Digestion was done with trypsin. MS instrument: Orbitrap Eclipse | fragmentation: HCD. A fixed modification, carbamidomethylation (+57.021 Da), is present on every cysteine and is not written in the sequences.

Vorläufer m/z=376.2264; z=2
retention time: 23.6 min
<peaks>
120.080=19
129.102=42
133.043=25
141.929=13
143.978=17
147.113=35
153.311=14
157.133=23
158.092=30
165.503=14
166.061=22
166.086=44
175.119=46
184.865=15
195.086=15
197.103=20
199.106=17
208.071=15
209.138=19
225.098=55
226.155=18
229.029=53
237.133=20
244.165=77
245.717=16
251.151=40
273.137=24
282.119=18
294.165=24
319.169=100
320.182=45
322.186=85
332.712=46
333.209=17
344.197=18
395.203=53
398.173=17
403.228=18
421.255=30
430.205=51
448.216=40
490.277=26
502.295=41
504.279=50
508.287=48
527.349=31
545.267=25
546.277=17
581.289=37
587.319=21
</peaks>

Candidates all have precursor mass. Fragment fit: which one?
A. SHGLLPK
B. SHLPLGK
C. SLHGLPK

A

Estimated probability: 98%
Peak assignments:
m/z 129.10: y(1)-H2O
m/z 147.11: y(1)
m/z 197.10: a(2)
m/z 225.10: b(2)
m/z 226.16: y(2)-H2O
m/z 244.17: y(2)
m/z 282.12: b(3)
m/z 294.17: b(6)-H2O++
m/z 332.71: y(6)++
m/z 395.20: b(4)
m/z 421.26: internal HGLL
m/z 490.28: b(5)-H2O
m/z 508.29: b(5)
m/z 527.35: y(5)